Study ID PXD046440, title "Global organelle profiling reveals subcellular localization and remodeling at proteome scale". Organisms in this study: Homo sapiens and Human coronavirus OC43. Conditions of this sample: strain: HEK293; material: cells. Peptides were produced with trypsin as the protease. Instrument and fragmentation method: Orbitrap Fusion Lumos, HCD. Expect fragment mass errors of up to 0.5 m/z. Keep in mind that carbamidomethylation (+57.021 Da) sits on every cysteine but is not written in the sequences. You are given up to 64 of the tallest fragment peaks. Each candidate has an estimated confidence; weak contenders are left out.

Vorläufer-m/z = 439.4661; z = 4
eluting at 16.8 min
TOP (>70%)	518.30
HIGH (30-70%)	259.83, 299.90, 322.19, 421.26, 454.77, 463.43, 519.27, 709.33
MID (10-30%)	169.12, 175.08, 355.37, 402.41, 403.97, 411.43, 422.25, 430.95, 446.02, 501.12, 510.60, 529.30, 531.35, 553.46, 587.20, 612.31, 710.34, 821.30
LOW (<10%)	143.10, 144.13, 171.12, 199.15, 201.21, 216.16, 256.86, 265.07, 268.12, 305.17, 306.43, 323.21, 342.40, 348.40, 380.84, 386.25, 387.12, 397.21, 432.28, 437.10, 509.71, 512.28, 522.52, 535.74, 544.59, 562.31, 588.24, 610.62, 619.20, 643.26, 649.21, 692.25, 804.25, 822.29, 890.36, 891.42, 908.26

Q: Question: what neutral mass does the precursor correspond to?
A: First m/z − 1.00728, then × 4: 1753.835 Da.

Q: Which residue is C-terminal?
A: Arginine, i.e. R.

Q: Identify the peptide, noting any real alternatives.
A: KREDYESQSNPVFR
How sure: 99%

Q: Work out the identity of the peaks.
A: y1 175.08; y2 322.19; y3 421.26; y4 518.30; y4++ 259.83; b2++ 143.10; b4 529.30; b4++ 265.07; b5 692.25; b6 821.30; b6++ 411.43; b7 908.26; b7++ 454.77; b9++ 562.31; b10++ 619.20; y2-NH3 305.17; b2-NH3 268.12; b3-NH3 397.21; b4-NH3 512.28; b6-NH3 804.25; b7-H2O 890.36; b8-H2O++ 509.71; b9-H2O++ 553.46; a3 386.25; y4 isotope 519.27; b6 isotope 822.29